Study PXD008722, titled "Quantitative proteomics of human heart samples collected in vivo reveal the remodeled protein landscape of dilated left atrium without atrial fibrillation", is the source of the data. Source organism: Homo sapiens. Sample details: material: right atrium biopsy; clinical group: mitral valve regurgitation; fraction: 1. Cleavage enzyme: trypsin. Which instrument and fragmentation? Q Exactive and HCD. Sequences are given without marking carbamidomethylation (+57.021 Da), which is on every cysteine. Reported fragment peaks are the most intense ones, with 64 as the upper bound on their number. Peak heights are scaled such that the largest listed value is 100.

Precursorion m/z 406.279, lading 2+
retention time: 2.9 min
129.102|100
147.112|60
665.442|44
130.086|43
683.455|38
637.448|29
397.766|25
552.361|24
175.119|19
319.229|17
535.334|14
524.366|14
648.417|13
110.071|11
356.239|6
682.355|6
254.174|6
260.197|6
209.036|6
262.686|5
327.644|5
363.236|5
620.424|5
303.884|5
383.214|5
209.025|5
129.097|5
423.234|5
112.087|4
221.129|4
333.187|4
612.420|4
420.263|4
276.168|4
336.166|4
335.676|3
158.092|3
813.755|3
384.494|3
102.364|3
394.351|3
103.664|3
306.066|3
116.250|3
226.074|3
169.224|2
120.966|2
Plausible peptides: {"KARPVLK": "95%"}
Modified residues: none; Molecular formula: C37H70N12O8; Calculated mass: 810.5440 Da; Explained intensity: 72%; From protein: EKC/KEOPS complex subunit TP53RK (TP53RK, Q96S44); Position in protein: 231-237; Taxon: Homo sapiens; Measured neutral mass: 810.543 Da; Residues the ladder does not order: P4-V5
Assignments: 112.087 imm. R-NH3, 129.102 y(1)-H2O, 130.086 y(1)-NH3, 147.112 y(1), 260.197 y(2), 356.239 b(3), 397.766 precursor-NH3 2+, 524.366 a(5), 535.334 b(5)-NH3, 552.361 b(5), 612.420 y(5), 637.448 a(6), 648.417 b(6)-NH3, 665.442 b(6), 683.455 y(6)